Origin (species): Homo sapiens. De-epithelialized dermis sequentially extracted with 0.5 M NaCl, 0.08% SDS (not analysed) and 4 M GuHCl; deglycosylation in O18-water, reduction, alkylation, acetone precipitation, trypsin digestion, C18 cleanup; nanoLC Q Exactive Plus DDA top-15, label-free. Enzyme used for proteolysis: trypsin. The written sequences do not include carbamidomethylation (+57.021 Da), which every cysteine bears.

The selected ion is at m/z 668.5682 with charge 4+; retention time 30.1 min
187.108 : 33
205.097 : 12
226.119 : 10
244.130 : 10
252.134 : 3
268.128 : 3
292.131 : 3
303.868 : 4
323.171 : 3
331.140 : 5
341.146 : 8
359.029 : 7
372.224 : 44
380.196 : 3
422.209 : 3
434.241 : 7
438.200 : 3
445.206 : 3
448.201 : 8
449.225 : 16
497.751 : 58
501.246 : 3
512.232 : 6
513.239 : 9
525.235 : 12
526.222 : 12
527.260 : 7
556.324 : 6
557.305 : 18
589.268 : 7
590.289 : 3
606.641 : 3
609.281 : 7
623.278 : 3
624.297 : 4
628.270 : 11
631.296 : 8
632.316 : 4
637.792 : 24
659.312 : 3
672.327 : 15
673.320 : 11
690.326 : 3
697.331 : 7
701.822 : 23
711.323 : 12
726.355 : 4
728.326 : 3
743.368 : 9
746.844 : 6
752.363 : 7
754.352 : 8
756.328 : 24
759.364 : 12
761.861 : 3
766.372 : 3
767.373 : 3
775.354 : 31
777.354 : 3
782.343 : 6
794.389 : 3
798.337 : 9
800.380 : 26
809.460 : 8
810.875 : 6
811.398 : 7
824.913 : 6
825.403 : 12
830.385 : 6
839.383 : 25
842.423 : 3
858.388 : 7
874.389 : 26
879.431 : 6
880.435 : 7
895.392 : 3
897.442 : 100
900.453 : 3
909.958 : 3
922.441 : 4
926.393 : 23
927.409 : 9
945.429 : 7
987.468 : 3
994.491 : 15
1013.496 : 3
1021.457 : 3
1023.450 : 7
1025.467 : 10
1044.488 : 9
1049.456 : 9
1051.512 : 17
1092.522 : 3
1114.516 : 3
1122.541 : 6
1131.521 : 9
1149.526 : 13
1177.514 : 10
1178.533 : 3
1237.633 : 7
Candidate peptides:
1. GAP(+15.99)GDRGEP(+15.99)GPPGPAGFAGPPGADGQPGAK, medium
Neutral mass: 2670.244 Da
Interpreted peaks:
205.097	internal-GF
226.119	internal-QP
252.134	internal-GPP
268.128	internal-P(+15.99)GP
323.171	internal-PGPA
341.146	internal-PGAD
372.224	y4
380.196	internal-PGPAG
438.200	internal-PPGAD
449.225	y10²⁺
497.751	y11²⁺
501.246	internal-PAGFAG
512.232	b11²⁺
526.222	internal-PGADGQ
527.260	internal-PGPAGF
557.305	y6
589.268	b13²⁺
609.281	b7-H2O
628.270	internal-P(+15.99)GDRGE
637.792	b14²⁺
672.327	y7
701.822	b16²⁺
743.368	y8
756.328	b8
767.373	y18-H2O²⁺
775.354	b17²⁺
810.875	b18²⁺
824.913	y19²⁺
830.385	b19-H2O²⁺
839.383	b19²⁺
879.431	y10-H2O
897.442	y10
926.393	b10
994.491	y11
1023.450	b11
1049.456	b24-NH3²⁺
1051.512	y12
1122.541	y13
1149.526	a13
1177.514	b13